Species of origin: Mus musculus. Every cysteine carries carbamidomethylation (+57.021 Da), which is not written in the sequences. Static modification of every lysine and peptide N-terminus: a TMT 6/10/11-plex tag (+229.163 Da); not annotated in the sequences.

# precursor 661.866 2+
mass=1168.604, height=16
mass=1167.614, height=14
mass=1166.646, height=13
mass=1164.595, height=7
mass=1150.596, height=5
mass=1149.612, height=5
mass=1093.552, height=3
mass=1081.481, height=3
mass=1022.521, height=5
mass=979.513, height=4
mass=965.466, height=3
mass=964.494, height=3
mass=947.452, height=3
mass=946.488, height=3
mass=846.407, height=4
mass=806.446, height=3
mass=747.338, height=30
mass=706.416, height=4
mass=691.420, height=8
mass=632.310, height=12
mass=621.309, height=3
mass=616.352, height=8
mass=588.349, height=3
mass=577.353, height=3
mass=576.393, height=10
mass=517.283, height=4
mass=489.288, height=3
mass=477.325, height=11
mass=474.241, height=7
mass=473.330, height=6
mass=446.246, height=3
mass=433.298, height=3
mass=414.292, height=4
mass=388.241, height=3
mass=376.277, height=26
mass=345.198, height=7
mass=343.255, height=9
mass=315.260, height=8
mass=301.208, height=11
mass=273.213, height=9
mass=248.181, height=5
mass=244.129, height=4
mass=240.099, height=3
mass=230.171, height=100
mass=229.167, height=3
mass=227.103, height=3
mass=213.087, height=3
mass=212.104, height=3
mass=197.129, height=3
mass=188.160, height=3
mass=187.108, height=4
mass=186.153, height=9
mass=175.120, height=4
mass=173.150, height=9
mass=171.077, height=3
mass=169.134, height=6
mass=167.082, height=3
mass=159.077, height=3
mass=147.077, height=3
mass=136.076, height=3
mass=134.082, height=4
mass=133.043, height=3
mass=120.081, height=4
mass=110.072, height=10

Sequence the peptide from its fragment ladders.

Precursor m/z = 661.866, charge = 2+, neutral mass = 1321.717 Da.

Here is the y series, read from the C-terminus and starting from water plus a proton (19.018):
y1 376.277: +357.259 = K(+229.16)
y2 477.325: +101.048 = T
y3 576.393: +99.068 = V
y4 691.420: +115.027 = perhaps D
y5 806.446: +115.026 = D
y7 1022.521: +216.075 = a mass that would fit D + T, or E + S
Mass difference, last y ion to MH+: 300.20 = A with the terminal +229.16

Here is the b series, read from the N-terminus and starting from a proton (1.007):
b1 301.208: +300.201 = A with the terminal +229.16
b2 388.241: +87.033 = S
b3 517.283: +129.042 = E
b4 632.310: +115.027 = D
b5 747.338: +115.028 = perhaps D
b6 846.407: +99.069 = V
b7 947.452: +101.045 = T
Subtract the last b ion from the whole peptide (MH+, less water): 357.26 = K(+229.16)

These steps get as far as ASED<gap 115.028>VTK, leaving the gaps open.

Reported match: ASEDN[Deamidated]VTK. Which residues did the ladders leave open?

115.028: N[Deamidated], 115.027 by calculation
The peptide's calculated mass is 1321.713 Da.

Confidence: near certain
Peaks accounted for: 230.171 (cleaved tag) | 273.213 (a1+) | 301.208 (b1+) | 376.277 (y1+) | 388.241 (b2+) | 477.325 (y2+) | 489.288 (a3+) | 517.283 (b3+) | 576.393 (y3+) | 632.310 (b4+) | 691.420 (y4+) | 747.338 (b5+) | 806.446 (y5+) | 846.407 (b6+) | 947.452 (b7+) | 1022.521 (y7+)